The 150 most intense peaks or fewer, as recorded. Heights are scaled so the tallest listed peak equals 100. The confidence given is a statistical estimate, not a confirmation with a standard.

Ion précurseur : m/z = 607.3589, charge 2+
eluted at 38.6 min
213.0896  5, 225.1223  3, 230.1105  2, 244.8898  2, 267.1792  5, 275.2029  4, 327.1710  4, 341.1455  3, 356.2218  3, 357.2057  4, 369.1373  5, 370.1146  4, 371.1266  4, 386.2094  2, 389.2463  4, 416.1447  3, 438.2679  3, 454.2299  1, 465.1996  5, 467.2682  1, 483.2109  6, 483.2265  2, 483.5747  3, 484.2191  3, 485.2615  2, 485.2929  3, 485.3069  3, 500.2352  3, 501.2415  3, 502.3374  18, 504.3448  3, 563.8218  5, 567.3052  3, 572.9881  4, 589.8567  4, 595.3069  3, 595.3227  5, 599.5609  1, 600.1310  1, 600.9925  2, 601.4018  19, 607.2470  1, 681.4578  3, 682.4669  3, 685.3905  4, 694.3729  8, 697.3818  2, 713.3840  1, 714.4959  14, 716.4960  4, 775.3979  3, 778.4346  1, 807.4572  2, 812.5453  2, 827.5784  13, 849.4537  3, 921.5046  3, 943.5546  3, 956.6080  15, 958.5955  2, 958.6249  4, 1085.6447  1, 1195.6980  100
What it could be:
* QEELLVLNKK, probability 99%
PTMs: none | Formula: C54H96N14O17 | Monoisotopic mass: 1212.7078 Da | Mass error: -3.7 ppm | Share of listed intensity explained: 36% | Protein: Outer membrane protein TolC (SAMN05444388_101684, A0A1M5H402) | Location: 264-273 | Protein's organism: Flavobacterium johnsoniae | Order taken from the database: none
Fragment annotation: {"230.1105": "a2", "275.2029": "y2", "369.1373": "b3-H2O", "389.2463": "y3", "483.2109": "b4-NH3", "484.2191": "b4-NH3+i", "485.2615": "int EELL", "485.3069": "y4-NH3", "500.2352": "b4", "502.3374": "y4", "595.3069": "b5-H2O", "601.4018": "y5", "694.3729": "b6-H2O", "714.4959": "y6", "807.4572": "b7-H2O", "827.5784": "y7", "921.5046": "b8-H2O", "956.6080": "y8", "1085.6447": "y9"}

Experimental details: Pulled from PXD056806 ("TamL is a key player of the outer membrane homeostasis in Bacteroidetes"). The sample under study is from Flavobacterium johnsoniae. Conditions of this sample: medium: CYE medium. Digest: trypsin. Spectra from timsTOF Pro.